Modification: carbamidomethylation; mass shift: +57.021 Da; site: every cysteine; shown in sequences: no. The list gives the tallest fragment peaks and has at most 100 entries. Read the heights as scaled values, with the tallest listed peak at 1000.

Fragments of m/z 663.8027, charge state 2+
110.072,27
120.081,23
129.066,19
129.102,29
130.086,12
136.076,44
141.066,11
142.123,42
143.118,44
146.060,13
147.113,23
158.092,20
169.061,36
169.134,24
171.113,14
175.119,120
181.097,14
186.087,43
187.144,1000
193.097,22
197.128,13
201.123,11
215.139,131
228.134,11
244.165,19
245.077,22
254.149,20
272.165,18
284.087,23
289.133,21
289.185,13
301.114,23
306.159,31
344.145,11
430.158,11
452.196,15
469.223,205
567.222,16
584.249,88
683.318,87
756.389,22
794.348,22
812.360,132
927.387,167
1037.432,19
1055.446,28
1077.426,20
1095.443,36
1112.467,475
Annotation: {"imm. Y": 136.08, "IG-CO internal": 143.12, "y1-NH3": 158.09, "IG internal": 171.11, "y1": 175.12, "GQ internal": 186.09, "a2": 187.14, "b2-H2O": 197.13, "b2": 215.14, "a3": 244.17, "DE internal": 245.08, "b3-H2O": 254.15, "y2-NH3": 289.13, "GQD internal": 301.11, "y2": 306.16, "DEV internal": 344.15, "GQDE internal": 430.16, "y3-NH3": 452.20, "y3": 469.22, "y4-NH3": 567.22, "y4": 584.25, "y5": 683.32, "y6-H2O": 794.35, "y6": 812.36, "y7": 927.39, "y8-H2O": 1037.43, "y8": 1055.45, "y9-NH3": 1095.44, "y9": 1112.47}
Suggested sequence: TIGQDEVDYMR, 99%
Mods: none
Calculated mass: 1325.5922 Da
Error: -1.0 ppm
Explained intensity: 87%
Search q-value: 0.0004

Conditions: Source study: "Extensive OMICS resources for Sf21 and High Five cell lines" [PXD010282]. The study's record names Spodoptera frugiperda and Trichoplusia ni. The protein sample was treated with trypsin for digestion. Fragments with a clear isotope pattern were recalculated as singly charged ions.